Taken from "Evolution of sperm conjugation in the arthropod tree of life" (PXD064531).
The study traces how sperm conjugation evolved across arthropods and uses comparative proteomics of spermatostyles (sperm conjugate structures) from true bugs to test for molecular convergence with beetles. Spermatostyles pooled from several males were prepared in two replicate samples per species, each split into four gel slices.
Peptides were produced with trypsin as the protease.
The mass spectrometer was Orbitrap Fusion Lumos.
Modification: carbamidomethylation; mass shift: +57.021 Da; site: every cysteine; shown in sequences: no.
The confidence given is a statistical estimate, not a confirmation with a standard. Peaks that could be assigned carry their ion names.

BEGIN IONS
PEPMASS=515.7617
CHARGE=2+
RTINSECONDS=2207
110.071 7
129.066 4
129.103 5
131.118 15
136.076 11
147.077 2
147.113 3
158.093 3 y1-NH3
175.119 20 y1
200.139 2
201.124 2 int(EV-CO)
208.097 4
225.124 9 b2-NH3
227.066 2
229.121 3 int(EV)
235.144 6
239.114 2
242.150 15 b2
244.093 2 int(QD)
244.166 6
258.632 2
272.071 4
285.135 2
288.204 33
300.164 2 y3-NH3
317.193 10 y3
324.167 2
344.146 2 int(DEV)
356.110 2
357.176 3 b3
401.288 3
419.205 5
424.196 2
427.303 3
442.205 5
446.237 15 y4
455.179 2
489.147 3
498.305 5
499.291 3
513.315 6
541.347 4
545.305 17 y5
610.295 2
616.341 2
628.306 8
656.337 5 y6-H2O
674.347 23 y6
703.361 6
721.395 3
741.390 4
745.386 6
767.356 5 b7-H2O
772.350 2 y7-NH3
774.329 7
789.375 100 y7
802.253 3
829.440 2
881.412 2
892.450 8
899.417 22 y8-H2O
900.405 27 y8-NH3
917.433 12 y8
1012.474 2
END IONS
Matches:
1. LQDEVEAAR (confidence 99%)
Modified residues: none | Precursor mass error: -0.2 ppm | Matched intensity: 59% | Residues whose order the peaks leave open: none